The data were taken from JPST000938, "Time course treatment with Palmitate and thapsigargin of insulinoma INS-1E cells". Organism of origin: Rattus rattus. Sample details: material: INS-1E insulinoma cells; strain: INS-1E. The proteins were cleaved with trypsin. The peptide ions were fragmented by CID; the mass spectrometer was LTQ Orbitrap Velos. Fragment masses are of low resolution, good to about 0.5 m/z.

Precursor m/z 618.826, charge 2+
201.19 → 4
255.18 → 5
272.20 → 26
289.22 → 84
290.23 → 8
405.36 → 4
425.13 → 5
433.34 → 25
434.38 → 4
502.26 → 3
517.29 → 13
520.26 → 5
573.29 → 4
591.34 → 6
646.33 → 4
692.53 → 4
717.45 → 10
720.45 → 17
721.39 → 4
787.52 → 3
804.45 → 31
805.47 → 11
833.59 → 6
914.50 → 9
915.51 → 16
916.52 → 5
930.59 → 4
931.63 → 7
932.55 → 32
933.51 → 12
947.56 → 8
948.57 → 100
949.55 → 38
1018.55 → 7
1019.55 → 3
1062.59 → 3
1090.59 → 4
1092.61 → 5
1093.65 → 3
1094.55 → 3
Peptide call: [iTRAQ8plex]-QSAELDNR
Match confidence: 99%
Next best: none
Monoisotopic mass: 1235.6413 Da; Measured neutral mass: 1235.637 Da; Order not shown by the fragments: none
Identified fragments:
m/z 272.20: y2-NH3
m/z 289.22: y2
m/z 405.36: a1
m/z 433.34: b1
m/z 434.38: b1 isotope
m/z 502.26: b2-H2O
m/z 517.29: y4
m/z 520.26: b2
m/z 573.29: b3-H2O
m/z 591.34: b3
m/z 646.33: y5
m/z 692.53: a4
m/z 717.45: y6
m/z 720.45: b4
m/z 721.39: b4 isotope
m/z 787.52: y7-NH3
m/z 804.45: y7
m/z 805.47: y7 isotope
m/z 833.59: b5
m/z 930.59: b6-H2O
m/z 931.63: b6-NH3
m/z 948.57: b6
m/z 949.55: b6 isotope
m/z 1062.59: b7